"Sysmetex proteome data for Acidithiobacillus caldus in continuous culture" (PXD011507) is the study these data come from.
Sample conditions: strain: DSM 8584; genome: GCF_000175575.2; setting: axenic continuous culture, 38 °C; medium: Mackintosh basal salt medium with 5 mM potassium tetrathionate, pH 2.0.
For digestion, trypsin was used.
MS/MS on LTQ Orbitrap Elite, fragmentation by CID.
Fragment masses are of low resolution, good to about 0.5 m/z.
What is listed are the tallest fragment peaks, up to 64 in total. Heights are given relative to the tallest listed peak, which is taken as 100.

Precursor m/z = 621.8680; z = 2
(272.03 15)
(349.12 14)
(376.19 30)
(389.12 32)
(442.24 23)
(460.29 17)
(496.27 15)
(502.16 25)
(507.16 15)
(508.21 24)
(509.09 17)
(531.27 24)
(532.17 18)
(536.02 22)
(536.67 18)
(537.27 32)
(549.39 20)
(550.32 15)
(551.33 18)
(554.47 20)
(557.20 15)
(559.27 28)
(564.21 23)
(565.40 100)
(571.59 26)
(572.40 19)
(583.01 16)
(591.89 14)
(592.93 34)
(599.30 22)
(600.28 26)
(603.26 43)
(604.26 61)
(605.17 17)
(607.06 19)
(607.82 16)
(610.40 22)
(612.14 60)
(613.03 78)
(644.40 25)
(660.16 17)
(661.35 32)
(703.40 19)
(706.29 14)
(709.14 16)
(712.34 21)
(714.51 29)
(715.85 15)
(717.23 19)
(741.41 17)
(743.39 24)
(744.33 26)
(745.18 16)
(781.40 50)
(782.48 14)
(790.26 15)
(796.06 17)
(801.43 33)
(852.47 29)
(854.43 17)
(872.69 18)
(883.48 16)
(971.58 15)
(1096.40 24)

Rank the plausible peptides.
  IGGYAHIATLVK | almost certain, 99%

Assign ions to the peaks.
442.24 → y4-H2O
460.29 → y4
508.21 → y9²⁺
531.27 → y5
537.27 → y10²⁺
565.40 → y11²⁺
599.30 → b6
613.03 → parent-H2O²⁺
644.40 → y6
712.34 → b7
781.40 → y7
782.48 → y7 M+1
852.47 → y8

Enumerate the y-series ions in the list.
y4, y5, y6, y7, y8, y9, y10 and y11.

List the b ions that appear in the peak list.
b6 and b7.

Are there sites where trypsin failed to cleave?
No site was missed.

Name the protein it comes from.
Thiosulfohydrolase SoxB (BAE27_09475, A0A1E7YLY7), residues 111 to 122; the same sequence is also encoded elsewhere (other genes: 2).